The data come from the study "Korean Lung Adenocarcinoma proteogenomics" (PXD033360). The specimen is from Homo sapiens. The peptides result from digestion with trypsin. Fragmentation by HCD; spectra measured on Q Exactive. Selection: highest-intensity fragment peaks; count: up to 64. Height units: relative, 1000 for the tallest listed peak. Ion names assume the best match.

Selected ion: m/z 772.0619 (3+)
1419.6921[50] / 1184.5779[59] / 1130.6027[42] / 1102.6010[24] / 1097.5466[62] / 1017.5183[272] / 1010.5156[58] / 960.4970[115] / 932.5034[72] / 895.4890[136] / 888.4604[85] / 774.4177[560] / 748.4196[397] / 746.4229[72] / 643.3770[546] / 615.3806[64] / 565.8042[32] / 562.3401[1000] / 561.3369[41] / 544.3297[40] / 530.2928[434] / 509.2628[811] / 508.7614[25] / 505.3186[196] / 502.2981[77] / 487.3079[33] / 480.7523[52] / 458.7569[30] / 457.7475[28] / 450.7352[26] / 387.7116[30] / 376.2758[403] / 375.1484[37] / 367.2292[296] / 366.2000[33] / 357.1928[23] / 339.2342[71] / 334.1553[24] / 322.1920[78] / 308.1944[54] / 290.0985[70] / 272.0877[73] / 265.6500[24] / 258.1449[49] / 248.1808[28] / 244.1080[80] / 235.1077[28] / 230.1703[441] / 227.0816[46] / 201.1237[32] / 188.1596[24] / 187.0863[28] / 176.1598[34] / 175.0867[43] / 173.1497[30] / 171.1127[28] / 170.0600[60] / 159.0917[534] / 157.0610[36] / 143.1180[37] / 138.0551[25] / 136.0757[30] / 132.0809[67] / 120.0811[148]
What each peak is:
* 376.2758 = y(1) +K(+229.16)
* 505.3186 = y(2) +E
* 562.3401 = y(3) +G
* 748.4196 = y(4) +W
* 895.4890 = y(5) +F
* 1010.5156 = y(6) +D
* 1097.5466 = y(7) +S
* 1184.5779 = y(8) +S
* 367.2292 = b(1) +(+229.16)-H
* 530.2928 = b(2) +Y
* 265.6500 = b(2)++
* 643.3770 = b(3) +L
* 322.1920 = b(3)++
* 774.4177 = b(4) +M
* 387.7116 = b(4)++
* 960.4970 = b(5) +W
* 480.7523 = b(5)++
* 1017.5183 = b(6) +G
* 509.2628 = b(6)++
* 1130.6027 = b(7) +L
* 565.8042 = b(7)++
* 1419.6921 = b(10) +SSD
* 487.3079 = y(2)-H2O
* 544.3297 = y(3)-H2O
* 366.2000 = y(4)-NH3++
* 339.2342 = a(1)
* 502.2981 = a(2)
* 615.3806 = a(3)
* 746.4229 = a(4)
* 932.5034 = a(5)
* 1102.6010 = a(7)
* 143.1180 = int. GL-CO
* 171.1127 = int. GL
* 201.1237 = int. LS
* 244.1080 = int. WG
* 258.1449 = int. GLS
* 272.0877 = int. SSD-H2O
* 290.0985 = int. SSD
* 334.1553 = int. FW
* 357.1928 = int. WGL
* 375.1484 = int. MWG
* 120.0811 = imm. F
* 136.0757 = imm. Y
* 159.0917 = imm. W
* 230.1703 = whole tag
Likeliest peptide: (+229.16)-HYLMWGLSSDFWGEK(+229.16)
P(correct): 0.99
Chemical formula: C104[13C]8H158N22[15N]2O27S
Theoretical neutral mass: 2313.1658 Da
Mass error: -0.8 ppm
Bond coverage: 14 of 14
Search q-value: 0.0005
Source protein: Complement C3 (C3, P01024)
Protein positions: 1601-1615
Taxon: Homo sapiens
Order not fixed by the main ion series: none